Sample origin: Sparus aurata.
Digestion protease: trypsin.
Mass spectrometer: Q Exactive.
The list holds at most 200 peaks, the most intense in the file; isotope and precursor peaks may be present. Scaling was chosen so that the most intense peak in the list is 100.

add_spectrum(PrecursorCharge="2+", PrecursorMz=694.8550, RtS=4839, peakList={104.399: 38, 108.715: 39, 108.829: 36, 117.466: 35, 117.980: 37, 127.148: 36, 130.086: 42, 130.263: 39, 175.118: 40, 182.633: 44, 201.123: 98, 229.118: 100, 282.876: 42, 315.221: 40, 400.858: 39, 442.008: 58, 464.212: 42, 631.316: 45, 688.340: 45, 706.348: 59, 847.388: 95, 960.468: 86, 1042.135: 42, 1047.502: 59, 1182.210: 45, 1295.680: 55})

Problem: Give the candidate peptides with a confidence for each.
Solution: DLISITDAEQQR, probability 99%

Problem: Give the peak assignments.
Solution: 175.118 -> y(1) +R | 631.316 -> y(5) | 847.388 -> y(7) +TD | 960.468 -> y(8) +I | 1047.502 -> y(9) +S | 229.118 -> b(2) +DL | 201.123 -> a(2)

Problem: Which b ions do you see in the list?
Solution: b2.

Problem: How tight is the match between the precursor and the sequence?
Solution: Error in ppm: +0.8 (calculated m/z 694.8544).

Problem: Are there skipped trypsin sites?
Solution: None present.